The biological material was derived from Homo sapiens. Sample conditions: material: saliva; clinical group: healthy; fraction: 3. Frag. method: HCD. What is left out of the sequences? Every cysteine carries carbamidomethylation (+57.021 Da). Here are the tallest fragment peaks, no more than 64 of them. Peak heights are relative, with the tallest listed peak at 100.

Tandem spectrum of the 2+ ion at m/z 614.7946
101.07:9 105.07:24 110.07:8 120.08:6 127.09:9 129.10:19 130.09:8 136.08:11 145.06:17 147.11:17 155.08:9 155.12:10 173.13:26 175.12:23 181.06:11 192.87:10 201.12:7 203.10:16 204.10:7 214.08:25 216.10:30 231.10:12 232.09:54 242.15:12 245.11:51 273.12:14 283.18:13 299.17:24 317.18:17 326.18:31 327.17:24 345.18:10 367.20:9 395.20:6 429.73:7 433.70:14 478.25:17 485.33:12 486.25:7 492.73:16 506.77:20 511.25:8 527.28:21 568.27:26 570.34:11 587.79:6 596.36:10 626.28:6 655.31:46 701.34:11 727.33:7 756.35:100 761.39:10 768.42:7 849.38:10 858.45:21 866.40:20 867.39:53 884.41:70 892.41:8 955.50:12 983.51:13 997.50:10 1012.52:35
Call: SGSIQTSGGSGYK (confidence 99%)
Calculated monoisotopic mass: 1227.5731 Da
Matched intensity: 52%
From protein: Keratin, type II cytoskeletal 2 oral (KRT76, Q01546)
Species: Homo sapiens
Residues the ladder does not order: S1-G2, G9-S10, G11-Y12
Fragment annotation:
- imm Q, 101.07
- y1-H2O, 129.10
- y1-NH3, 130.09
- imm Y, 136.08
- b2, 145.06
- y1, 147.11
- int SI-CO, 173.13
- int SI, 201.12
- a3, 204.10
- b3-H2O, 214.08
- b3, 232.09
- int IQ, 242.15
- a4, 317.18
- b4-H2O, 327.17
- b4, 345.18
- y3, 367.20
- y9-H2O^2, 433.70
- y5, 511.25
- y6, 568.27
- y7, 655.31
- y8, 756.35
- y9-H2O, 866.40
- y9-NH3, 867.39
- y9, 884.41
- y10, 997.50